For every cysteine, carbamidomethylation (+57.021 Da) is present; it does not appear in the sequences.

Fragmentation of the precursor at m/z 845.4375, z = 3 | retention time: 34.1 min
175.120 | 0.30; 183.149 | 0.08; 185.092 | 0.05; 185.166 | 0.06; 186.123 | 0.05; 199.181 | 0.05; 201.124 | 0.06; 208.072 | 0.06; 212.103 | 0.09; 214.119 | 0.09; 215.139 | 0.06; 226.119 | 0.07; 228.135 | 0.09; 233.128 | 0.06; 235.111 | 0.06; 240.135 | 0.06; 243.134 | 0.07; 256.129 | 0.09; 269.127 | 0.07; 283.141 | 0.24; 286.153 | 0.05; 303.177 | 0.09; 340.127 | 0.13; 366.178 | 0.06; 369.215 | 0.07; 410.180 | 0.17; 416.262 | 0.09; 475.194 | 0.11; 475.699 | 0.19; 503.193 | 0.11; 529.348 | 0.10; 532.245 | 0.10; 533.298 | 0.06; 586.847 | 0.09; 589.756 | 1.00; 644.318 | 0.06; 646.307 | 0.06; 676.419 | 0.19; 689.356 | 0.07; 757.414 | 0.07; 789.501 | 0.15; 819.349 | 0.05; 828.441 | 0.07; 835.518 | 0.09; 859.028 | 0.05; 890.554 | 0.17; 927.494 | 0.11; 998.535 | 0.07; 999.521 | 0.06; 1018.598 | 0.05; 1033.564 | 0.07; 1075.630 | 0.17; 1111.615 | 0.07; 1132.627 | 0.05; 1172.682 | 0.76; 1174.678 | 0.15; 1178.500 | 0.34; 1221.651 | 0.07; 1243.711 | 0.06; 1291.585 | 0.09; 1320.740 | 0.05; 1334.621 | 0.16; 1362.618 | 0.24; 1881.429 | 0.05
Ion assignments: 175.120 y1, 208.072 b3-H2O, 215.139 internal TL, 226.119 internal APG, 283.141 internal PGQ, 286.153 y2-NH3, 303.177 y2, 410.180 b8^2, 416.262 y3, 475.699 b9^2, 529.348 y4, 532.245 b10^2, 586.847 y10^2, 589.756 b11^2, 646.307 b12^2, 676.419 y5, 789.501 y6, 819.349 b8, 890.554 y7, 1018.598 y8, 1075.630 y9, 1172.682 y10, 1178.500 b11, 1243.711 y11, 1291.585 b12, 1362.618 b13
First choice: (pyro)-QGGGHDRQMLDLAPGQTLFLIQR
How sure: 0.99
Mods: cyclisation to pyroglutamate on the N-terminus
Chemical formula: C110H176N34O33S
Calculated monoisotopic mass: 2533.2860 Da
Matched intensity: 63%
Bond coverage: 15 of 22
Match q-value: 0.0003
Observed mass: 2533.291 Da

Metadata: The sample analysed here came from Nitrospira moscoviensis. The sample: strain: M-1; genome: NZ_CP011801.1; material: cells; medium: NOB mineral salts medium with nitrite; setting: membrane bioreactor, steady state; extract: membrane protein fraction (DDM solubilised). Enzymatic digestion was performed using trypsin. The mass spectrometer used for acquisition was Q Exactive.